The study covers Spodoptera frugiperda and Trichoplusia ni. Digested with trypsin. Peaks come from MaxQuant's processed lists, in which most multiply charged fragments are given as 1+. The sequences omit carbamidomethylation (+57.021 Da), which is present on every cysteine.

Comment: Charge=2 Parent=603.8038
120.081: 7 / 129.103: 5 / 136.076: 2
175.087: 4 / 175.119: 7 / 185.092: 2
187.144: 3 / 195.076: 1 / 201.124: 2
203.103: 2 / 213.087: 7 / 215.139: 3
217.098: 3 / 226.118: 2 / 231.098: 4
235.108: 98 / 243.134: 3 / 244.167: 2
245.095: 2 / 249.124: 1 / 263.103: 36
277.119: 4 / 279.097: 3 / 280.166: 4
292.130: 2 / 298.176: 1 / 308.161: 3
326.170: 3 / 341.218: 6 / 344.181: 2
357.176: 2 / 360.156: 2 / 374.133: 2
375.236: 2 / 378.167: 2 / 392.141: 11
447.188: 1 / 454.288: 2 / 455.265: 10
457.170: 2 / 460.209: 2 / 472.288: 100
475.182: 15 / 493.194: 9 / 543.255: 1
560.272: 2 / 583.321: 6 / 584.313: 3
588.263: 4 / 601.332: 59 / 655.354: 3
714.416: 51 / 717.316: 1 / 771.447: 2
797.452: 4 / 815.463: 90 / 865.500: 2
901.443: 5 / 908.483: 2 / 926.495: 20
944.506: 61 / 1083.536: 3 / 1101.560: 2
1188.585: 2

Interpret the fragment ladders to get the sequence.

The neutral mass of the precursor (m/z 603.8038, 2+) is 1205.593 Da.

The y-ion series, read from the C-terminus, with a start of 19.018 (water plus a proton):
y1 175.119: +156.101 = R
y3 375.236: +200.117 = a gap that may be L/I + S, or T + V (this step gives no order)
y4 472.288: +97.052 = P
y5 601.332: +129.044 = E
y6 714.416: +113.084 = L/I
y7 815.463: +101.047 = T
y8 944.506: +129.043 = E
MH+ exceeds the last y ion by 262.09, corresponding to a gap that may be D + F, or M + M (this step gives no order)

b ladder (N-terminus first), start = proton (1.007):
b2 263.103: +262.096 = a gap that may be D + F, or M + M (this step gives no order)
b4 493.194: +230.091 = a gap that may be E + T, or M + V (this step gives no order)

Partial sequence: (262.096 Da)ETLEP(200.117 Da)R. Any L could be I.

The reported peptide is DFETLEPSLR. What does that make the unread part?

- DF: calculated 262.095, observed 262.096
- SL: calculated 200.116, observed 200.117
Peptide mass: 1205.593 Da (calculated).

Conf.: 0.99
Assignments: 120.081 -> imm(F), 175.119 -> y1, 185.092 -> int(PS), 187.144 -> int(TL-CO), 201.124 -> int(SL), 203.103 -> int(ET-CO), 213.087 -> int(ET-H2O), 215.139 -> int(TL), 231.098 -> int(ET), 235.108 -> a2, 243.134 -> int(LE), 245.095 -> b2-H2O, 249.124 -> int(FE-CO), 263.103 -> b2, 277.119 -> int(FE), 280.166 -> int(PSL-H2O), 298.176 -> int(PSL), 326.170 -> int(ETL-H2O), 344.181 -> int(ETL), 360.156 -> int(FET-H2O), 374.133 -> b3-H2O, 375.236 -> y3, 378.167 -> int(FET), 455.265 -> y4-NH3, 472.288 -> y4, 475.182 -> b4-H2O, 493.194 -> b4, 583.321 -> y5-H2O, 588.263 -> b5-H2O, 601.332 -> y5, 714.416 -> y6, 717.316 -> b6-H2O, 797.452 -> y7-H2O, 815.463 -> y7, 926.495 -> y8-H2O, 944.506 -> y8